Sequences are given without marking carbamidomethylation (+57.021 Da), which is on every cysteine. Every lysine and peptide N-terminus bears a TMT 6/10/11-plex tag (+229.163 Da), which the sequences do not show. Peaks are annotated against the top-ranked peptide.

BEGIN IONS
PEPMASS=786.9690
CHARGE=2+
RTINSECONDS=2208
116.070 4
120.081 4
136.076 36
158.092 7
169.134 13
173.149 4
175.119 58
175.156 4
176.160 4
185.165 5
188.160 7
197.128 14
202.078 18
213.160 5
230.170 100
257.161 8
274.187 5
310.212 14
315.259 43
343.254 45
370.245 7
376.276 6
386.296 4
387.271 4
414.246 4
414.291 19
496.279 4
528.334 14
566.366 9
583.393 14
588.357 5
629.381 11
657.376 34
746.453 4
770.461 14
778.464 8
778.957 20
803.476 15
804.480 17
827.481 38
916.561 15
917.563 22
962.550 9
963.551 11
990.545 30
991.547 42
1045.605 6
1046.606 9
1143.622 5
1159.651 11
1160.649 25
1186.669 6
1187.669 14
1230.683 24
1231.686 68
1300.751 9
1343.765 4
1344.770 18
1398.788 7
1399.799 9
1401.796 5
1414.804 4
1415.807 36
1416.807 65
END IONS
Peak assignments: y1 +R at 175.12; y2 +V at 274.19; y3 +L at 387.27; y5 +PV at 583.39; y6 +Y at 746.45; y7 +G at 803.48; y8 +I at 916.56; y9 +E at 1045.61; y10 +N at 1159.65; y11 +A at 1230.68; b1 +I at 343.25; b2 +A at 414.29; b3 +N at 528.33; b4 +E at 657.38; b5 +I at 770.46; b6 +G at 827.48; b7 +Y at 990.55; b9 +PV at 1186.67; y1-NH3 at 158.09; y2-NH3 at 257.16; y3-NH3 at 370.25; y5-NH3 at 566.37; a1 at 315.26; a2 at 386.30; a4 at 629.38; a7 at 962.55; PV-CO internal at 169.13; VL-CO internal at 185.17; PV internal at 197.13; VL internal at 213.16; PVL internal at 310.21; immonium Y at 136.08; tag ion at 230.17
Ranking:
- IANEIGYPVLVR [near certain]
Mods: only the fixed ones; Molecular formula: C70[13C]4H122N17[15N]O19; Calculated monoisotopic mass: 1571.9238 Da; Share of listed intensity explained: 58%; Cleavages seen: 10 of 11

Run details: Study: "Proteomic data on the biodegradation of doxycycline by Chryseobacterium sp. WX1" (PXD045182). Sample species: Chryseobacterium sp. P567. Sample conditions: strain: WX1; material: cells; time: 24 h; medium: doxycycline degradation medium. Proteins were proteolysed with trypsin. Note that the data were acquired on Orbitrap Exploris 480 with HCD fragmentation.